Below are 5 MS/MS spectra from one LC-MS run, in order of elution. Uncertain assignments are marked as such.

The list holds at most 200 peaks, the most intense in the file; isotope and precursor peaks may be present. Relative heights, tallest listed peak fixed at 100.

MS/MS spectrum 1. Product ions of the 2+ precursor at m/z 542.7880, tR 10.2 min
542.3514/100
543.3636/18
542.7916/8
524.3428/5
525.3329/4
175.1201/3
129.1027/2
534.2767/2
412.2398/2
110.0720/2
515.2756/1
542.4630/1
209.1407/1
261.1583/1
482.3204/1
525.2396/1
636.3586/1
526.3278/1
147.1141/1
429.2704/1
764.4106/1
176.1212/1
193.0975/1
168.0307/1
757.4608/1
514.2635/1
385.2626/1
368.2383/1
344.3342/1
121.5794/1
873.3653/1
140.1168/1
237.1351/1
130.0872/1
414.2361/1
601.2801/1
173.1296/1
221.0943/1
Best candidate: no reliable match
Observed mass: 1083.561 Da

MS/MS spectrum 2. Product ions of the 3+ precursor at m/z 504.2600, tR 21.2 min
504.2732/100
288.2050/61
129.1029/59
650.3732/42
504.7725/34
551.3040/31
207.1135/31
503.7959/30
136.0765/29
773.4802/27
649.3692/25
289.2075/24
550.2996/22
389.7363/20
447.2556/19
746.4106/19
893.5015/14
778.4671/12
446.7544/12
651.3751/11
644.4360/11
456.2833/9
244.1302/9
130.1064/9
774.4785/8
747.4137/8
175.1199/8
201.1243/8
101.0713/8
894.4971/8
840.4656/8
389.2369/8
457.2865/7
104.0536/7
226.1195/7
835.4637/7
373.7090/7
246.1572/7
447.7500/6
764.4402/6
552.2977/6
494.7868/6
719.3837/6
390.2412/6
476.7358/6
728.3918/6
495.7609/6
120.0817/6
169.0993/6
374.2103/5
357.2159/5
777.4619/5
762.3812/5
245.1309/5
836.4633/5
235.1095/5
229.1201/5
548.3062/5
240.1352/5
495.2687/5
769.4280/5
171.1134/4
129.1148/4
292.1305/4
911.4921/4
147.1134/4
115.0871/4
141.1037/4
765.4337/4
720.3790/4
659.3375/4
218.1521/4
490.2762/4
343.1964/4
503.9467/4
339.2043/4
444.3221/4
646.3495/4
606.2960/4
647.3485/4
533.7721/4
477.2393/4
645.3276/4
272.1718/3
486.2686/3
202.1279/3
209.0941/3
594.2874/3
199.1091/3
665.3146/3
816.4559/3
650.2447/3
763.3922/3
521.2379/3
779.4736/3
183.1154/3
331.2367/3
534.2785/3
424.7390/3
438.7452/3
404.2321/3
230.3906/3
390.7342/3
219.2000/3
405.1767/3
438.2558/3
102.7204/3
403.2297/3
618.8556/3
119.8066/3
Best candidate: AAYQSMIPTTTGAAK
Estimated confidence: good, 90%
Also possible: none found
Molecular formula: C65H107N17O22S | Monoisotopic mass: 1509.7497 Da | Intensity explained: 20% | Organism: Acididesulfobacillus acetoxydans | Observed mass: 1509.758 Da
Peak annotations: y1-18 at 129.1029; imm Y at 136.0765; y5 at 447.2556; y8 at 746.4106; y1-18 M+1 at 130.1064; y8 M+1 at 747.4137; y2-17 at 201.1243; imm Q at 101.0713; imm M at 104.0536; y8^2 at 373.7090; y8-18 at 728.3918; y10^2 at 495.7609; y8^2 M+1 at 374.2103; y6 at 548.3062; y1 at 147.1134; a2 at 115.0871; y2 at 218.1521; b5 at 521.2379
Apparently also in the isolation window: LDKVFDLR, charge 2, m/z 503.29; its peaks: y1 at 175.1199; b2 at 229.1201; y2 at 288.2050; b3 at 357.2159; y3 at 403.2297; b4 at 456.2833; y4 at 550.2996; y5 at 649.3692; y6 at 777.4619

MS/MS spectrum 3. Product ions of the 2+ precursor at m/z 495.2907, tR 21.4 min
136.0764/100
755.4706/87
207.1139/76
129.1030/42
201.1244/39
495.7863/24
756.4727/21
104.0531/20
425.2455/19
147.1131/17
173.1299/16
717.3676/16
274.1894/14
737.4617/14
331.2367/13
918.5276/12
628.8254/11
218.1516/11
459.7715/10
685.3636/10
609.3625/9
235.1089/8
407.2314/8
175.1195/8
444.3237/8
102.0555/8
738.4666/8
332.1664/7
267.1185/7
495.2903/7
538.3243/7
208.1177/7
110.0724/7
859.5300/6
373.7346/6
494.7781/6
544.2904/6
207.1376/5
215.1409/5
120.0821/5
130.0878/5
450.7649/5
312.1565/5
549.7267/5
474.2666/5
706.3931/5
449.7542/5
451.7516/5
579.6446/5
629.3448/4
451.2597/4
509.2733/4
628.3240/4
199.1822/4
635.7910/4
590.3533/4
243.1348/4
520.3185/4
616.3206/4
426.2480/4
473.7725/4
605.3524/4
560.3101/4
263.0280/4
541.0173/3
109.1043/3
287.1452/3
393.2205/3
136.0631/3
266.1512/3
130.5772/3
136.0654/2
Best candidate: unknown
Observed mass: 988.567 Da

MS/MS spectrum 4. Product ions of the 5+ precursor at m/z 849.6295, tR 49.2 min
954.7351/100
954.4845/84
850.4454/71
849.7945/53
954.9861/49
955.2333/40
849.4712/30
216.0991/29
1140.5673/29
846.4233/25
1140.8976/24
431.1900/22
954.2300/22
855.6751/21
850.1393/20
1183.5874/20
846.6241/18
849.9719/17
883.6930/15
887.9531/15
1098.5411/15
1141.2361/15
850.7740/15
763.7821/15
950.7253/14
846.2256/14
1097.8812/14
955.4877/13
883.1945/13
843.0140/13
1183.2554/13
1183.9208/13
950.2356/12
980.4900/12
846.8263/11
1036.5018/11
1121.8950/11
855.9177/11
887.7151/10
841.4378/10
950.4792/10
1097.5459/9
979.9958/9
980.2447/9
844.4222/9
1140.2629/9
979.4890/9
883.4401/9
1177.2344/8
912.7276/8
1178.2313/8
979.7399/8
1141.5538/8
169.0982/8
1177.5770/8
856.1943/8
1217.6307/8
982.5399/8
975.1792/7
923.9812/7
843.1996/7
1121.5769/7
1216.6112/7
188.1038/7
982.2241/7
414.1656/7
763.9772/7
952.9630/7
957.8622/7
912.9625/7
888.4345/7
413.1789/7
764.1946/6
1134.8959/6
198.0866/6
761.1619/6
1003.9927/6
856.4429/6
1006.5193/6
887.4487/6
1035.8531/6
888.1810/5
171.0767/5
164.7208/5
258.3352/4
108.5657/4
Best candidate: no reliable match
Observed mass: 4243.111 Da

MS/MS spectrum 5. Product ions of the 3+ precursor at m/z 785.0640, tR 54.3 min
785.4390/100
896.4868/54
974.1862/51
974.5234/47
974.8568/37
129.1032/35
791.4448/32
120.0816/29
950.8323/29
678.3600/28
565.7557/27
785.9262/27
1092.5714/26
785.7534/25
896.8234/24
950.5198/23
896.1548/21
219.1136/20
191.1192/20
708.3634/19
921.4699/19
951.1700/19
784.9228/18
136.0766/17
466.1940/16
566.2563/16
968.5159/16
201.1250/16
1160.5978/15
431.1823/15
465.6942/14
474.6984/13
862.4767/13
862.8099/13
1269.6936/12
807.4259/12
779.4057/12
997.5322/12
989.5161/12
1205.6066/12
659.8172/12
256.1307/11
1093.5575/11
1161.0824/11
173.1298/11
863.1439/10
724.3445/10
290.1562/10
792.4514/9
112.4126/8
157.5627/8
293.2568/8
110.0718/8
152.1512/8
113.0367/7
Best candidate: unknown
Observed mass: 2352.170 Da

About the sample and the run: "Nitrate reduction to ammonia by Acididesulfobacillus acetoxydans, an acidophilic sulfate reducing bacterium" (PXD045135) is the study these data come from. Organism of origin: Acididesulfobacillus acetoxydans. Sample conditions: strain: DSM 29876; material: cells; medium: anoxic basal medium with glycerol and yeast extract; time: mid-exponential phase; treatment: sulfate as electron acceptor (20 mM sulfate). Protease: trypsin. Recorded with HCD fragmentation (instrument: Orbitrap Exploris 480).